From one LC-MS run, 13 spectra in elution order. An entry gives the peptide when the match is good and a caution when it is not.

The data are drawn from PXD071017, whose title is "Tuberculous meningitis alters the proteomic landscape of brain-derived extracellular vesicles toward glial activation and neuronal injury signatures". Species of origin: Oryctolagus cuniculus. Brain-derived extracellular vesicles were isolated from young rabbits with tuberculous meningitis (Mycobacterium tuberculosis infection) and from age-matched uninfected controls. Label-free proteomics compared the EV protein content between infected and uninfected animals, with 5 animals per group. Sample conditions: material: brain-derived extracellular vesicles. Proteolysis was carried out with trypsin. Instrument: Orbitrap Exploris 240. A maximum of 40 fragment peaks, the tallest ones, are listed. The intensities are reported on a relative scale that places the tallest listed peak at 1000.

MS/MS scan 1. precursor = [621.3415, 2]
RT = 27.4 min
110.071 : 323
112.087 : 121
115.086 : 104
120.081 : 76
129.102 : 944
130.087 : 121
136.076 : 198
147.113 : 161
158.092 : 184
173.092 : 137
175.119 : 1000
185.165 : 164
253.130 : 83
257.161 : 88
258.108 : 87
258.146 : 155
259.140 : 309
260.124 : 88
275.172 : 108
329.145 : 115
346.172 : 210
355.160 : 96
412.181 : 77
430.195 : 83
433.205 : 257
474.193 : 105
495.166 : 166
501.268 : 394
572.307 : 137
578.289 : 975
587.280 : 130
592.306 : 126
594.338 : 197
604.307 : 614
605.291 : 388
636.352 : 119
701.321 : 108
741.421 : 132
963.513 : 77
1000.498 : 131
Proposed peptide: KLDAEIAPEQK
Conf.: 0.90
Matched peaks:
- 129.102: y1-H2O
- 501.268: y4
- 147.113: y1
- 258.146: y2-NH3
- 572.307: y5
- 741.421: b7
- 1000.498: y9
- 130.087: y1-NH3
- 275.172: y2
- 257.161: y2-H2O

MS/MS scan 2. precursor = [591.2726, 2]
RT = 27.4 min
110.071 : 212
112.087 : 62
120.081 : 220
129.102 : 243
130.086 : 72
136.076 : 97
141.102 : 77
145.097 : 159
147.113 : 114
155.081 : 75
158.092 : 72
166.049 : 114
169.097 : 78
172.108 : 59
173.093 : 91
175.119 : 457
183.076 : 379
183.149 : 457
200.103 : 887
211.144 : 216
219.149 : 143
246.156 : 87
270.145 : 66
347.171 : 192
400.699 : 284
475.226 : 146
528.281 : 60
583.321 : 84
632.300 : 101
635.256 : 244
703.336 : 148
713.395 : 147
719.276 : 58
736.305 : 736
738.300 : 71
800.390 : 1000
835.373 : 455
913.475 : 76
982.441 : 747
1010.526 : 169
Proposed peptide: AQFVTC(cam)GQDR
Conf.: 0.99
Matched peaks:
- 200.103: b2
- 982.441: y8
- 736.305: y6
- 175.119: y1
- 835.373: y7
- 183.076: b2-NH3
- 635.256: y5
- 120.081: imm F
- 347.171: b3
- 475.226: y4
- 158.092: y1-NH3
- 112.087: imm R-NH3
- 172.108: a2
- 719.276: y6-NH3
Looks chimeric with: TAPLPAQEEAR, 2+, precursor 591.81. Ions: b2 173.093, y2 246.156, b3 270.145, y5 632.300, y6 703.336, y7 800.390, y8 913.475, y9 1010.526

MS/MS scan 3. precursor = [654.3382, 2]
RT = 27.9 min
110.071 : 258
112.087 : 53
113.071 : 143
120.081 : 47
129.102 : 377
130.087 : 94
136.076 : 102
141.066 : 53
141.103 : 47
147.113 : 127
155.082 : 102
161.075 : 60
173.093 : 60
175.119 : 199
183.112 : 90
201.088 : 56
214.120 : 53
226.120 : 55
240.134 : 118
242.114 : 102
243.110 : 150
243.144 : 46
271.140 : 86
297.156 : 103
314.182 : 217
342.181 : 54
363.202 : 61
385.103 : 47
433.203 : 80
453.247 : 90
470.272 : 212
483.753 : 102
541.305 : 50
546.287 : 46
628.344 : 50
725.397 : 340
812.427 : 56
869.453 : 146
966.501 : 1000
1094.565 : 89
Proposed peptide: GGVGAPGSPSAPPTR
Conf.: 0.99
Matched peaks:
- 966.501: y10
- 725.397: y7
- 314.182: a5
- 470.272: y4
- 175.119: y1
- 869.453: y9
- 155.082: internal PG
- 483.753: y10++
- 242.114: internal PGS
- 453.247: y4-NH3
- 1094.565: y12
- 271.140: b4
- 363.202: y7++
- 812.427: y8
- 226.120: internal GAP
- 342.181: b5
- 214.120: b3
- 112.087: imm R-NH3
- 628.344: y6
- 541.305: y5
- 243.144: a4

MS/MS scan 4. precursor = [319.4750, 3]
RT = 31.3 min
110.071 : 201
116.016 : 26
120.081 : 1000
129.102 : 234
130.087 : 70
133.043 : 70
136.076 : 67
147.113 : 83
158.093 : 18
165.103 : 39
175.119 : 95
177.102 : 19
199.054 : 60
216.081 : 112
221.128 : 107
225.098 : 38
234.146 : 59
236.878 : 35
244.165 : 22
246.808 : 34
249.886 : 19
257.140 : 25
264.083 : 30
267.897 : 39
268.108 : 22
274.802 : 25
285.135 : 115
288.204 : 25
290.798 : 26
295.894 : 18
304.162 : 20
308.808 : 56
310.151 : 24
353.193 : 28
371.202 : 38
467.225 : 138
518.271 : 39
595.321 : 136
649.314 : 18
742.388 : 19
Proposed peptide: FC(cam)MFHSK
Conf.: 0.99
Matched peaks:
- 120.081: imm F
- 129.102: y1-H2O
- 110.071: imm H
- 285.135: internal FH
- 147.113: y1
- 133.043: imm C(cam)
- 130.087: y1-NH3
- 234.146: y2
- 518.271: y4
- 371.202: y3
- 225.098: internal HS
- 353.193: y3-H2O
- 257.140: internal FH-CO
- 177.102: y3-H2O++
- 649.314: y5

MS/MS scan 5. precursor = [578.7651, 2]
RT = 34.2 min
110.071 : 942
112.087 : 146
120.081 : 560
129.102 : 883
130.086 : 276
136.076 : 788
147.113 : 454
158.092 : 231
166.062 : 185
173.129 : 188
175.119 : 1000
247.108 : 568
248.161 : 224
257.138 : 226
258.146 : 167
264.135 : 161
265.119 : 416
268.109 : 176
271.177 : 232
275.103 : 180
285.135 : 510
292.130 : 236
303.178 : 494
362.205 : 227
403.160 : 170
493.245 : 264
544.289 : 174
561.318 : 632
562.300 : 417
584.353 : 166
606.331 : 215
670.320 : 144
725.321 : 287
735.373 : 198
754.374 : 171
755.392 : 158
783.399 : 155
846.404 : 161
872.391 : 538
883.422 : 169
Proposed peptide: FHFSGYDQR
Conf.: 0.99
Matched peaks:
- 175.119: y1
- 110.071: imm H
- 136.076: imm Y
- 120.081: imm F
- 872.391: y7
- 285.135: b2
- 303.178: y2
- 725.321: y6
- 292.130: internal FSG
- 158.092: y1-NH3
- 257.138: a2
- 112.087: imm R-NH3

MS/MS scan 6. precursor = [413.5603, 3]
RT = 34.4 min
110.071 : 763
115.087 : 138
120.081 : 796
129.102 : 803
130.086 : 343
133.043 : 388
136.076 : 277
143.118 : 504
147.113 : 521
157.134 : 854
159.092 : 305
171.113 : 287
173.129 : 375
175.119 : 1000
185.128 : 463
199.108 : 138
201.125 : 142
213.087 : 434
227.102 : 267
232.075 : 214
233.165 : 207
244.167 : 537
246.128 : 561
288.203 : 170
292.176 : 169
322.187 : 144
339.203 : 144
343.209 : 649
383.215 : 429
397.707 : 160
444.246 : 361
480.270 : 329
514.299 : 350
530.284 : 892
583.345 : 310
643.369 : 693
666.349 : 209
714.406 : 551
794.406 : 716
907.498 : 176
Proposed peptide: DKLSPDPELPK
Conf.: 0.90
Matched peaks:
- 129.102: y1-H2O
- 244.167: y2
- 147.113: y1
- 444.246: b4
- 130.086: y1-NH3
- 583.345: y5
- 227.102: b2-NH3
- 292.176: y5++
- 339.203: b3-H2O
Looks chimeric with: VAC(cam)IGAWHPAR, 3+, precursor 413.21. Ions: b2 171.113, y1 175.119, y3 343.209, y4 480.270, y5 666.349, y7 794.406

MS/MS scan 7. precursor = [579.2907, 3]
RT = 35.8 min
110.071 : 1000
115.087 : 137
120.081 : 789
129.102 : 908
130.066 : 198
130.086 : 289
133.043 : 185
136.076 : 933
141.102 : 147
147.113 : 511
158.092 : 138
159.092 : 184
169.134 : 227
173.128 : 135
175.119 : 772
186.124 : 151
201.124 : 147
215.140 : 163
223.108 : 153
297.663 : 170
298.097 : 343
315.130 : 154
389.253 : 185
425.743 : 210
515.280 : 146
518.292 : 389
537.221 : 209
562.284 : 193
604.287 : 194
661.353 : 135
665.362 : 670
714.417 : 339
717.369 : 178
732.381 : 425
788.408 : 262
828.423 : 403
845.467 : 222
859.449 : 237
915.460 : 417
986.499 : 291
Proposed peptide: C(cam)HKPVQASYFETLR
Conf.: 0.99
Matched peaks:
- 110.071: imm H
- 136.076: imm Y
- 120.081: imm F
- 175.119: y1
- 665.362: y5
- 915.460: y7
- 828.423: y6
- 518.292: y4
- 298.097: b2
- 986.499: y8
- 788.408: y13++
- 133.043: a1
- 389.253: y3
- 215.140: internal TL
- 186.124: y3-H2O++
- 158.092: y1-NH3

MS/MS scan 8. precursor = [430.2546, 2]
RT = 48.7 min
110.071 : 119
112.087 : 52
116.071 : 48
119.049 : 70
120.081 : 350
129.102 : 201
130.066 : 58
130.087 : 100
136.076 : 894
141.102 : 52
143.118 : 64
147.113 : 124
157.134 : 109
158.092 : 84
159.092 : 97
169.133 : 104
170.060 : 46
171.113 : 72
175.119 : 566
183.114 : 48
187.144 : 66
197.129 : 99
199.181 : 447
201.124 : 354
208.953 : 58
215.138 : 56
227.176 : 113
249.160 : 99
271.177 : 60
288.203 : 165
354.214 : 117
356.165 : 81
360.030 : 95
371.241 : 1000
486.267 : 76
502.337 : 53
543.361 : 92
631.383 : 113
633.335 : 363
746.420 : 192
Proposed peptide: ILFDPVR
Conf.: 0.99
Matched peaks:
- 371.241: y3
- 175.119: y1
- 199.181: a2
- 633.335: y5
- 120.081: imm F
- 746.420: y6
- 354.214: y3-NH3
- 227.176: b2
- 169.133: internal PV-CO
- 197.129: internal PV
- 158.092: y1-NH3
- 486.267: y4
- 112.087: imm R-NH3

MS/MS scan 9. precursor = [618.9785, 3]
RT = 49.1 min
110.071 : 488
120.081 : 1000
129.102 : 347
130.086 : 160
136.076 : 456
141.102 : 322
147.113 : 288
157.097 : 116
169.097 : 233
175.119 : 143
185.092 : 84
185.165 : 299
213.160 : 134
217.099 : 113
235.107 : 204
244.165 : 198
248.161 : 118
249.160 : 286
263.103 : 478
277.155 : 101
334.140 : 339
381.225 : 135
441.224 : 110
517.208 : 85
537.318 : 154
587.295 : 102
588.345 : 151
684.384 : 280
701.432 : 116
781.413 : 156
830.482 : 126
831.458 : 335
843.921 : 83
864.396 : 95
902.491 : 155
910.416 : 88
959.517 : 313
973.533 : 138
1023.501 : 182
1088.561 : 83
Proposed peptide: APPALFGHTVGDSLEDTK
Conf.: 0.60
Alternative assignments: anything else (0.40)
Matched peaks:
- 120.081: imm F
- 110.071: imm H
- 129.102: y1-H2O
- 141.102: a2
- 147.113: y1
- 169.097: b2
- 130.086: y1-NH3
- 973.533: b10-H2O
- 248.161: y2
- 864.396: y8
- 843.921: y16++

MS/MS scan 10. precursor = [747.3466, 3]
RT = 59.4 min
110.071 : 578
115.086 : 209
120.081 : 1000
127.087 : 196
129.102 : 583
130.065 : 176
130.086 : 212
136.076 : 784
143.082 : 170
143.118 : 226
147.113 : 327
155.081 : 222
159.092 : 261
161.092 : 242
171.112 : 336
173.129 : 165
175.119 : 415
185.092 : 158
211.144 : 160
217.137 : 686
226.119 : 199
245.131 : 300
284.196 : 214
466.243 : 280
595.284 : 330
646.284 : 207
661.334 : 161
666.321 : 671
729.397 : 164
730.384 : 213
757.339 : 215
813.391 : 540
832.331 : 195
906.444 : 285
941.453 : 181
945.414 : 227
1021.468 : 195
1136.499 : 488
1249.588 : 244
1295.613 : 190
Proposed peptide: TSPYDHMLPGAEQFAEYAGR
Conf.: 0.90
Matched peaks:
- 120.081: imm F
- 136.076: imm Y
- 217.137: internal ML-CO
- 666.321: y6
- 110.071: imm H
- 813.391: y7
- 175.119: y1
- 595.284: y5
- 245.131: internal ML
- 466.243: y4
- 161.092: a2
- 945.414: b8
- 155.081: internal PG
- 757.339: internal PYDHML
- 226.119: internal PGA
- 127.087: internal PG-CO
- 832.331: b7
- 1295.613: y12
- 941.453: y8
- 211.144: internal LP
- 185.092: internal SP

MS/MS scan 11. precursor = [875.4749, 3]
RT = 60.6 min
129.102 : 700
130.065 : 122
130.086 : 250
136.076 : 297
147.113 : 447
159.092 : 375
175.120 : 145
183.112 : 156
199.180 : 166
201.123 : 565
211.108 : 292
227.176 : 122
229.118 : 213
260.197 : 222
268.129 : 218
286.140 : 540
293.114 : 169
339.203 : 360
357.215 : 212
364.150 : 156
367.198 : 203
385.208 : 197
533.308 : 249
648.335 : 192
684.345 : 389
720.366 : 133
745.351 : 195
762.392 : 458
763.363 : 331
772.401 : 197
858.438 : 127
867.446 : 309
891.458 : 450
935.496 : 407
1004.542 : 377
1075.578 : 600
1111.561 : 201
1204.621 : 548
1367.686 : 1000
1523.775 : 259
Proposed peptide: ILMDKPEMNVVLQNVKPDQWVK
Conf.: 0.60
Alternative assignments: anything else (0.40)
Matched peaks:
- 129.102: y1-H2O
- 147.113: y1
- 159.092: imm W
- 130.086: y1-NH3
- 772.401: y6
- 199.180: a2
- 227.176: b2
Looks chimeric with: EVGVYEALKDDSWLK, 2+, precursor 876.44. Ions: b2 229.118, y2 260.197, b3 286.140, b4 385.208, y4 533.308, y5 648.335, y6 763.363, y7 891.458, y8 1004.542, y9 1075.578, y10 1204.621, y11 1367.686, y13 1523.775

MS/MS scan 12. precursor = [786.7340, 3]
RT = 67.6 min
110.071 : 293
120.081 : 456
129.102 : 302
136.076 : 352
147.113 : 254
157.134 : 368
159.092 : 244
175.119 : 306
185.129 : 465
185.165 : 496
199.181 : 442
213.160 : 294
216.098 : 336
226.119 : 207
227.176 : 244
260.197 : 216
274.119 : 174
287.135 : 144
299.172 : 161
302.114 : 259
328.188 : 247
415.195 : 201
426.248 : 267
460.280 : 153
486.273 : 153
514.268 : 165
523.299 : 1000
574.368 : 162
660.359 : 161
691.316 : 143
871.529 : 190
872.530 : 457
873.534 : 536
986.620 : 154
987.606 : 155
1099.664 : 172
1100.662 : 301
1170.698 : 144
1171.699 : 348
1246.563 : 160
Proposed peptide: LVDWIILQC(cam)AEDIEHPPPGR
Conf.: 0.90
Matched peaks:
- 523.299: y5
- 185.165: a2
- 175.119: y1
- 213.160: b2
- 110.071: imm H
- 426.248: y4
- 328.188: b3
- 159.092: imm W
- 415.195: internal DWI
- 514.268: b4
- 660.359: y6
- 486.273: a4

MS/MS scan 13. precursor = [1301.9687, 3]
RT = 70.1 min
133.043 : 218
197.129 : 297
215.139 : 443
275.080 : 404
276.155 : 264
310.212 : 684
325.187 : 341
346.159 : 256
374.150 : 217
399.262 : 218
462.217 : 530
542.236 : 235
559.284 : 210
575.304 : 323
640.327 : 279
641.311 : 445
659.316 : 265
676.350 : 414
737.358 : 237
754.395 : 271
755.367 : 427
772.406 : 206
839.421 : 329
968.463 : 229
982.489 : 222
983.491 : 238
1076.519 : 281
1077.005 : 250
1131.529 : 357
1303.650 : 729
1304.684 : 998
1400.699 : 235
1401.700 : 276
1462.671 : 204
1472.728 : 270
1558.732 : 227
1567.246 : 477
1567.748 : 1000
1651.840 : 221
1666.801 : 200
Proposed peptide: LTLAC(cam)GGVPLNSLDDLNPDC(cam)LGHAGLVYEYTLGEEK
Conf.: 0.90
Matched peaks:
- 310.212: b3-H2O
- 462.217: y4
- 215.139: b2
- 676.350: y6
- 275.080: internal C(cam)GG
- 1131.529: y9
- 325.187: internal PLN
- 839.421: y7
- 575.304: y5
- 197.129: b2-H2O
- 640.327: internal PLNSLD
- 1401.700: y12 isotope
- 754.395: b8-H2O
- 659.316: y6-NH3
- 276.155: y2
- 1400.699: y12
- 968.463: y8
- 399.262: b4
- 133.043: imm C(cam)
- 374.150: internal C(cam)GGV
- 559.284: b5
- 772.406: b8